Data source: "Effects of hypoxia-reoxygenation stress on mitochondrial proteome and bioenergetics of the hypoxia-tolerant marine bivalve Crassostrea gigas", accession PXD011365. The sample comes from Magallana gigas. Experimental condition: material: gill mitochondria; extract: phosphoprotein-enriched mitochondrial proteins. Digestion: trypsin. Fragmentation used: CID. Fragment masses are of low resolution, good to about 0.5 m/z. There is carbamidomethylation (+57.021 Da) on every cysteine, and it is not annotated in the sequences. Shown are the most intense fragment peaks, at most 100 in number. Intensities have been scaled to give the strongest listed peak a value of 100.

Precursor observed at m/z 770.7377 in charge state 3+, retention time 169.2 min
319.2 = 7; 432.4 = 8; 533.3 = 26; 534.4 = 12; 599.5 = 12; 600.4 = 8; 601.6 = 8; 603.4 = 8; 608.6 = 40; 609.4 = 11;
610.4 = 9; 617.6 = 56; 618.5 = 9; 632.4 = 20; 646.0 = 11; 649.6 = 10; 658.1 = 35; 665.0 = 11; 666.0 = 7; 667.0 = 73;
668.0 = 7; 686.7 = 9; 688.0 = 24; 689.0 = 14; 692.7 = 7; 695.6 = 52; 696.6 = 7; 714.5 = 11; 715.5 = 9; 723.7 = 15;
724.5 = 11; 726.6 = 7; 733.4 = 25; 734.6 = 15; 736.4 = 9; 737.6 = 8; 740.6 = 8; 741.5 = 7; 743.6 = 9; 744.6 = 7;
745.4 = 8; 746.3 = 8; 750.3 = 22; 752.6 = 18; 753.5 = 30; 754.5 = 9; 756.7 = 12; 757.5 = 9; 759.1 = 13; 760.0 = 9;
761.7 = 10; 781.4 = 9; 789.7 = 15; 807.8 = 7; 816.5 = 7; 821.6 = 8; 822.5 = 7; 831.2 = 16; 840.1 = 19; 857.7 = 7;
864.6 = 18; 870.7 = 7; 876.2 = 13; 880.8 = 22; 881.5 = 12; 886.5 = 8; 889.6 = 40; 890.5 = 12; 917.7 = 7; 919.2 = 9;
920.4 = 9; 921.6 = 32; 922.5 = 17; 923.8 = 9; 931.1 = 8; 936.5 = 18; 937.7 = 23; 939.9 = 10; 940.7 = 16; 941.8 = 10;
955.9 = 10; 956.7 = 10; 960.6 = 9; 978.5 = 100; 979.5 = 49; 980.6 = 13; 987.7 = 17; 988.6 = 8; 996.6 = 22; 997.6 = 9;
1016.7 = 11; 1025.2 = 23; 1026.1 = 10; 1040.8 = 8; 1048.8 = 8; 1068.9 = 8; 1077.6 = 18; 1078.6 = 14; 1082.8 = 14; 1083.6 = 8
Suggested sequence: LHLQTEVDPSLVGGMTVTIGDK
Estimated confidence: confident, 99%
Mods: none
Chemical formula: C100H168N26O34S
Error: -1.0 ppm
Bond coverage: 13 of 21
Precursor neutral mass: 2309.191 Da
Order not shown by the fragments: L1-V7, P9-L11
Peak annotations: 319.2 is y3; 432.4 is y4; 533.3 is y5; 534.4 is y5 isotope; 608.6 is b11-H2O^2+; 617.6 is b11^2+; 632.4 is y6; 658.1 is b12-H2O^2+; 667.0 is b12^2+; 688.0 is y14^2+; 695.6 is b13^2+; 745.4 is y15^2+; 789.7 is b15^2+; 821.6 is b7; 840.1 is b16^2+; 864.6 is y8; 889.6 is b17^2+; 921.6 is y9; 922.5 is y9 isotope; 936.5 is b8; 978.5 is y10; 979.5 is y10 isotope; 996.6 is b19^2+; 1025.2 is b20^2+; 1077.6 is y11; 1078.6 is y11 isotope; 1082.8 is b21^2+